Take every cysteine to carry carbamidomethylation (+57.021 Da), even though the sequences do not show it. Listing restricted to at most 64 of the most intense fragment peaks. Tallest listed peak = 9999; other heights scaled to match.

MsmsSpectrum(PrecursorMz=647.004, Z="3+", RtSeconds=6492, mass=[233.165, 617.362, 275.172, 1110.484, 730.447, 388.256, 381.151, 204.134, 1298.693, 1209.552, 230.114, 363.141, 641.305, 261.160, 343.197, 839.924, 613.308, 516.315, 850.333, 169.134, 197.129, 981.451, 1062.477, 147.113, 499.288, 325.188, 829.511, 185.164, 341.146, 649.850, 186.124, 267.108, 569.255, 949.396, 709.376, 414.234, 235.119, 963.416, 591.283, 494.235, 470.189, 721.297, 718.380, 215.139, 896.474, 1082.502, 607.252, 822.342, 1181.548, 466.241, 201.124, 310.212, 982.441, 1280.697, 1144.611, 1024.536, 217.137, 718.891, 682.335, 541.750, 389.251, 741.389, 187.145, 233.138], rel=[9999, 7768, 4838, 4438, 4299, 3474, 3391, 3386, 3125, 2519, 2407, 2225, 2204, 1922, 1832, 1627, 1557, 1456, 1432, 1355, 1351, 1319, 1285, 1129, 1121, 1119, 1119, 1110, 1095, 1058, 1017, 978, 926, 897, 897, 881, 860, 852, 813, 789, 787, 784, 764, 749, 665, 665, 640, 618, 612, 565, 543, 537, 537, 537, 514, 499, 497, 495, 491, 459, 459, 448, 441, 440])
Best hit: FLNEHPGGEEVITQLAGK
How sure: 99%
Modifications: none; Formula: C86H135N23O28; Calculated mass: 1937.9847 Da; Cleavages seen: 14 of 17; Residues the ladder does not order: N3-E4, P6-G7, G8-E9
Peak labels:
m/z 147.113: y1
m/z 204.134: y2
m/z 275.172: y3
m/z 388.256: y4
m/z 516.315: y5
m/z 617.362: y6
m/z 730.447: y7
m/z 829.511: y8
m/z 1144.611: y11
m/z 1298.693: y13
m/z 649.850: y13^2+
m/z 718.380: y14^2+
m/z 839.924: y16^2+
m/z 896.474: y17^2+
m/z 261.160: b2
m/z 641.305: b5
m/z 981.451: b9
m/z 1110.484: b10
m/z 1209.552: b11
m/z 186.124: y2-H2O
m/z 499.288: y5-NH3
m/z 1280.697: y13-H2O
m/z 709.376: y14-H2O^2+
m/z 233.165: a2
m/z 613.308: a5
m/z 187.145: int(IT-CO)
m/z 197.129: int(IT-H2O)
m/z 215.139: int(IT)
m/z 230.114: int(TQ)
m/z 235.119: int(HP)
m/z 267.108: int(EH)
m/z 325.188: int(ITQ-H2O)
m/z 341.146: int(PGGE)
m/z 343.197: int(ITQ)
m/z 363.141: int(NEH-H2O)
m/z 381.151: int(NEH)
m/z 414.234: int(TQLA)
m/z 470.189: int(PGGEE)
m/z 494.235: int(LNEH)
m/z 569.255: int(PGGEEV)

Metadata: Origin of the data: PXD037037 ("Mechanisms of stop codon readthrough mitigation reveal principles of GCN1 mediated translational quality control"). The study covers Caenorhabditis elegans and Homo sapiens. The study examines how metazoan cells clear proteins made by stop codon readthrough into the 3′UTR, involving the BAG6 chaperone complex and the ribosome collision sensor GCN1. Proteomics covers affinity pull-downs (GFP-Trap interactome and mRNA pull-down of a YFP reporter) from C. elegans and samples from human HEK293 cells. Peptides were produced with trypsin as the protease. Data were collected with HCD fragmentation on Q Exactive HF.